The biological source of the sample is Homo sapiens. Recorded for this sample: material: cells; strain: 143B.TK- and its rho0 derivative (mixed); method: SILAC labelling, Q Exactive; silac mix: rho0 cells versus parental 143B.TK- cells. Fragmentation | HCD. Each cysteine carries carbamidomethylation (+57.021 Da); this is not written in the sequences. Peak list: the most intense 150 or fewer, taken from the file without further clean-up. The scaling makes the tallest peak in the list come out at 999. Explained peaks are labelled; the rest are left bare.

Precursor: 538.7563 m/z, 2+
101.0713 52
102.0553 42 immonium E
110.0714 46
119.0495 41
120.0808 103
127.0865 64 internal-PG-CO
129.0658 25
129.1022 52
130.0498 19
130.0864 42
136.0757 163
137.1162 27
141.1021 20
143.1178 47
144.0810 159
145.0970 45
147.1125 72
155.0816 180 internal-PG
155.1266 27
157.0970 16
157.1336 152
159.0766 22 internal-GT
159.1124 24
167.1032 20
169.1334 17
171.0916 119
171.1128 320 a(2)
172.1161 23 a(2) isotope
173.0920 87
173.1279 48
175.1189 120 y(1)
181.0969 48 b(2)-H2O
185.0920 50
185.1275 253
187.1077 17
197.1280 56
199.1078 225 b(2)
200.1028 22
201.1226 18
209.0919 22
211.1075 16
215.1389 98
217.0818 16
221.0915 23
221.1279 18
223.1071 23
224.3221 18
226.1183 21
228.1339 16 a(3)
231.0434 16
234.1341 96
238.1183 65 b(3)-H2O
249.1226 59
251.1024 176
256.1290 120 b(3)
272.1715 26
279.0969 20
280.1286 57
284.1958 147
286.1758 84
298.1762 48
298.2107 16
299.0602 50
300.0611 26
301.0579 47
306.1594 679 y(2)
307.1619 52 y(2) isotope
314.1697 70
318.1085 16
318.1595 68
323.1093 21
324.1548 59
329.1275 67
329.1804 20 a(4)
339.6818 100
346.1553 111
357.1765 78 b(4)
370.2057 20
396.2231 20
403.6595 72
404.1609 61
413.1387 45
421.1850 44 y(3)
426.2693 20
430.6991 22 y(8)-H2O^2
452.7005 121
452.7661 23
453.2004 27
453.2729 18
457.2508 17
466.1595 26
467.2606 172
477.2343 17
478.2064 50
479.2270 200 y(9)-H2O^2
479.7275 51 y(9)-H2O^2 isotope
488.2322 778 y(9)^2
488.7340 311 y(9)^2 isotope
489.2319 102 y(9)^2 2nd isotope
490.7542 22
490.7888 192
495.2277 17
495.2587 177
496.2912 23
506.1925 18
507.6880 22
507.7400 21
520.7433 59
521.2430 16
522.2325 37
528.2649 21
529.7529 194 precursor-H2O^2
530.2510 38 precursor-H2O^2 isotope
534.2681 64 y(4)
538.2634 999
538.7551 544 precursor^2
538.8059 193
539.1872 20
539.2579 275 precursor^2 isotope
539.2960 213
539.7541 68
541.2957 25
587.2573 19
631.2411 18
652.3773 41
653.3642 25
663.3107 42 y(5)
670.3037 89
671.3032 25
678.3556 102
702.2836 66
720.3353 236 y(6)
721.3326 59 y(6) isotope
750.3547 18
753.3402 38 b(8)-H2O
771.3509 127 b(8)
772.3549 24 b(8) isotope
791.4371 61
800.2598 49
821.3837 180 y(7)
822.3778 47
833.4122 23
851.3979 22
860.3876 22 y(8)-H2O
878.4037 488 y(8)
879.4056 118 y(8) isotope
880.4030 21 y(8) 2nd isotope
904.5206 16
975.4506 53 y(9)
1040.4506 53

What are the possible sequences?
TPGTGELDMR
Match confidence: 99%